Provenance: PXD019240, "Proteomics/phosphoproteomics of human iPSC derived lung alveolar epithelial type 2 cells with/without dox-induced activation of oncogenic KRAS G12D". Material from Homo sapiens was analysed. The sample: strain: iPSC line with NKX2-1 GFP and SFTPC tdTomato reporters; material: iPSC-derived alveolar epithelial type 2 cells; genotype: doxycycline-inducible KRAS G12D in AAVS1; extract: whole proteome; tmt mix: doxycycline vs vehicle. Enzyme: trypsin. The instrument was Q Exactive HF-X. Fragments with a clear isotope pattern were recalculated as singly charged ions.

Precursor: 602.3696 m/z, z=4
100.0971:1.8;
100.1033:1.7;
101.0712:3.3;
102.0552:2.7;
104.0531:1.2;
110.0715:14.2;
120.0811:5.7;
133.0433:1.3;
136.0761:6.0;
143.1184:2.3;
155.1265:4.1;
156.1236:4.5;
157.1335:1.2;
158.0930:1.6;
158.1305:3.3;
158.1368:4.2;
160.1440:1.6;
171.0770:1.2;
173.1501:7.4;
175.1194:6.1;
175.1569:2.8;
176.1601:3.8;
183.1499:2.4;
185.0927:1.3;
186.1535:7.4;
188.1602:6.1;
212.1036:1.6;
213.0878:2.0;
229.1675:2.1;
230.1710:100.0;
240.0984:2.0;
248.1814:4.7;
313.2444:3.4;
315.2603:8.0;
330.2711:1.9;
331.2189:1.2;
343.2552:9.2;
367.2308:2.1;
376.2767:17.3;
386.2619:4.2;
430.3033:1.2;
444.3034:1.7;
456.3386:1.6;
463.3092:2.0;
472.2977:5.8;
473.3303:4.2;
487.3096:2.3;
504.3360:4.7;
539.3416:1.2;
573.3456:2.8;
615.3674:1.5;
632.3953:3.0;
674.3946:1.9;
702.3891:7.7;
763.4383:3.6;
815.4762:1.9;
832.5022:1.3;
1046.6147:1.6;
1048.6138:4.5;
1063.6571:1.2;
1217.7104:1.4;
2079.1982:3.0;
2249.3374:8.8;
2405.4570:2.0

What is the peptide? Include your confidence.
[TMT6plex]-IETEIK[TMT6plex]NK[TMT6plex]MQQK[TMT6plex] (99%)

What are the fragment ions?
376.2767 y1+ +K[TMT6plex], 504.3360 y2+ +Q, 632.3953 y3+ +Q, 763.4383 y4+ +M, 343.2552 b1+ +[TMT6plex]-I, 472.2977 b2+ +E, 573.3456 b3+ +T, 702.3891 b4+ +E, 815.4762 b5+ +I, 487.3096 y2-NH3+, 615.3674 y3-NH3+, 1217.7104 y6-NH3+, 315.2603 a1+, 444.3034 a2+, 674.3946 a4+, 101.0712 imm(Q), 102.0552 imm(E), 104.0531 imm(M), 230.1710 cleaved tag

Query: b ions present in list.
b1, b2, b3, b4 and b5.

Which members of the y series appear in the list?
y1, y2, y3 and y4.

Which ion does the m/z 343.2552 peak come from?
The ion b1+ gives the peak at m/z 343.2552; it corresponds to the first residue (I), charge 1+.

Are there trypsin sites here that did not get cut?
2, located after K6 and K8.